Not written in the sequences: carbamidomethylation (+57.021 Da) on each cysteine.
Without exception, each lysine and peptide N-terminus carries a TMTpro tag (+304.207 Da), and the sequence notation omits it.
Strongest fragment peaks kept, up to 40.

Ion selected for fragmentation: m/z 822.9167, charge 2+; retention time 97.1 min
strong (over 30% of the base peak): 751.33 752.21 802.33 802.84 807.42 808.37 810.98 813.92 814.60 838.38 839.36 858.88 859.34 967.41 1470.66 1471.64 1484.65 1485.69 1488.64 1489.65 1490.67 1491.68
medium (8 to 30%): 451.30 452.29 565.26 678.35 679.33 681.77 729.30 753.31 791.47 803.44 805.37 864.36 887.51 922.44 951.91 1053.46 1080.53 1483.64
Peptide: SSIMDELFQDR (prob. 99%)
PTMs: only the fixed ones | Mass error: +2.4 ppm | Matched intensity: 28% | Bond coverage: 6 of 10 | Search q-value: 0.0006 | From protein: Clusterin (CLU, A0A5F7ZJ02) | Residues: 224-234 | Protein's organism: Macaca mulatta | Specificity: one end was not made by the enzyme | Order not shown by the fragments: S1-I3, F8-D10
Matched peaks:
ion	m/z
y4	565.26
y5	678.35
y6	807.42
y7	922.44
y8	1053.46
b5	838.38
b6	967.41
b7	1080.53
b10	1470.66
a2	451.30
parent-H2O²⁺	813.92
b5 13C	839.36

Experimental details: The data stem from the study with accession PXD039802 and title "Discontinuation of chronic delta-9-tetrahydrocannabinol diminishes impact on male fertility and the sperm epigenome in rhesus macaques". Material from Macaca mulatta was analysed. Seminal fluid proteins digested on S-Trap micro with trypsin, labelled with TMTpro 18-plex in two plexes with pooled references; 2D reversed-phase fractionation (20 fractions), 140-min LC, Orbitrap Fusion SPS-MS3. Recorded for this sample: run type: fraction series; material: seminal fluid; mixed conditions: pre-THC, moderate THC, heavy THC and post-discontinuation samples plus pooled reference. The peptides come from proteins digested with trypsin. The peptides were measured on Orbitrap Fusion. Expect fragment mass errors of up to 0.5 m/z.